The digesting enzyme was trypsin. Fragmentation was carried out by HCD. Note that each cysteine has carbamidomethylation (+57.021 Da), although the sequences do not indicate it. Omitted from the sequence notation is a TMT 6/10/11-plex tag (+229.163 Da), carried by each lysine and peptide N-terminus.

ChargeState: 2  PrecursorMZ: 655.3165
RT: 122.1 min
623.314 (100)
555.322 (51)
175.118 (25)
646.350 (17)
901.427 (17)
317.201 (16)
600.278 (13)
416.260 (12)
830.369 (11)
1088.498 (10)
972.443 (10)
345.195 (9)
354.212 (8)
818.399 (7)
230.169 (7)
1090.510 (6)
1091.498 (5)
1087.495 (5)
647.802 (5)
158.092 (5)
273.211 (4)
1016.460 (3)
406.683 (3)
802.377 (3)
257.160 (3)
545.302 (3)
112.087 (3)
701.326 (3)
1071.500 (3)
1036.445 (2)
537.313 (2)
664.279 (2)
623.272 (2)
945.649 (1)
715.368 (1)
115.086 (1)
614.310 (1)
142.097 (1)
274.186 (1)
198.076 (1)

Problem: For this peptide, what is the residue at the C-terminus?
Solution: Arginine (R)

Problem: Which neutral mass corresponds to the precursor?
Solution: 1308.618 Da, from (m/z − 1.00728) × 2.

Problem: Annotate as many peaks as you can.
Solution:
m/z 175.12: y1 +R
m/z 274.19: y2 +V
m/z 416.26: y4 +AA
m/z 545.30: y5 +E
m/z 646.35: y6 +T
m/z 818.40: y8 +GD
m/z 345.20: b1 +D
m/z 664.28: b4 +M[Oxidation]GD
m/z 1036.45: b8
m/z 158.09: y1-17
m/z 257.16: y2-17
m/z 901.43: y9-64
m/z 600.28: b4-64
m/z 701.33: b5-64
m/z 830.37: b6-64
m/z 972.44: b8-64
m/z 317.20: a1
m/z 623.31: parent-64^2
m/z 112.09: R-17 immonium
m/z 230.17: tag ion

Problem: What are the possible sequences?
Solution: DM[Oxidation]GDTEAAVR [very high, 99%]

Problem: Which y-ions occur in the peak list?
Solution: y1, y2, y4, y5, y6 and y8.

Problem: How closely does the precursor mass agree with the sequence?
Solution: Taking 655.3164 as the calculated m/z, the error equals +0.1 ppm.